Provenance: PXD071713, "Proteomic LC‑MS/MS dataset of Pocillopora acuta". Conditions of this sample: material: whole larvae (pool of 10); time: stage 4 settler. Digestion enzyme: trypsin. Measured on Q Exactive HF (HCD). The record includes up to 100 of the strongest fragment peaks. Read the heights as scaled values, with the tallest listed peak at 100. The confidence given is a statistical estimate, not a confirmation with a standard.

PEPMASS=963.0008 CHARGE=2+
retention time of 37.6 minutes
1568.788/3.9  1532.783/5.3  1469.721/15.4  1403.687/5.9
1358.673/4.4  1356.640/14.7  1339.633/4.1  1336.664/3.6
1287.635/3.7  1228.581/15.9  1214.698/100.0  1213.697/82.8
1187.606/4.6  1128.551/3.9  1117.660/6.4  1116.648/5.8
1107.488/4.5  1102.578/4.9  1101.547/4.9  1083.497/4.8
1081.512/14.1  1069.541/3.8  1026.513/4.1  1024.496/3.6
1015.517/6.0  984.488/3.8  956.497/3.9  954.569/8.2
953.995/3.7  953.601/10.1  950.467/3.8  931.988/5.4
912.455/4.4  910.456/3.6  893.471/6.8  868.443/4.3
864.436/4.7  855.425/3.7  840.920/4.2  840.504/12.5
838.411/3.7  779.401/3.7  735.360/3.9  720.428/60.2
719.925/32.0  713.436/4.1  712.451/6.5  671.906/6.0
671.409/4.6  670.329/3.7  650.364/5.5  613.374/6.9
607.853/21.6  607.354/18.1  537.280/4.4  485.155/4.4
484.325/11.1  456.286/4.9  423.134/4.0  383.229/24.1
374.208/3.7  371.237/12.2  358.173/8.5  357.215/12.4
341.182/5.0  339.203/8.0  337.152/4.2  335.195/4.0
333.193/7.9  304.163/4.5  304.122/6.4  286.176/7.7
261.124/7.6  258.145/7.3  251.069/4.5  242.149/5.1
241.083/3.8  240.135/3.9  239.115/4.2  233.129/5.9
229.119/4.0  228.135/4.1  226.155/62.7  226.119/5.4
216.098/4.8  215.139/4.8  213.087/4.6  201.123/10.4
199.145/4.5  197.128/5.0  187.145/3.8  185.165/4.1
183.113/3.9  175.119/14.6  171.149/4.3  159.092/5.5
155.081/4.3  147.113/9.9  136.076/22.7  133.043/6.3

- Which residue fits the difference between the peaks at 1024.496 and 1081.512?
  gap=57.016; residue=glycine (G); residue mass=57.021

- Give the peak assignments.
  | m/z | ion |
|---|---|
| 175.119 | y1 +R |
| 304.163 | y2 +E |
| 779.401 | y6 |
| 910.456 | y7 +M |
| 1024.496 | y8 +N |
| 1081.512 | y9 +G |
| 1228.581 | y10 +F |
| 1356.640 | y11 +Q |
| 1469.721 | y12 +L |
| 735.360 | y12^2 |
| 1568.788 | y13 +V |
| 199.145 | b2 +VV |
| 286.176 | b3 +S |
| 357.215 | b4 +A |
| 456.286 | b5 +V |
| 1339.633 | y11-NH3 |
| 855.425 | y15-NH3^2 |
| 339.203 | b4-H2O |
| 171.149 | a2 |
| 953.995 | precursor-H2O^2 |

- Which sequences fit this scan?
  VVSAVLQFGNMAFKEER
Match probability: 99%
Also possible: none found

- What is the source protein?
  Myosin motor domain-containing protein (pdam_00005731, A0A3M6UZZ8, Pocillopora damicornis), residues 361 to 377 (shared; other genes: 1).

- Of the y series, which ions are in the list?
  y1, y2, y6, y7, y8, y9, y10, y11, y12 and y13.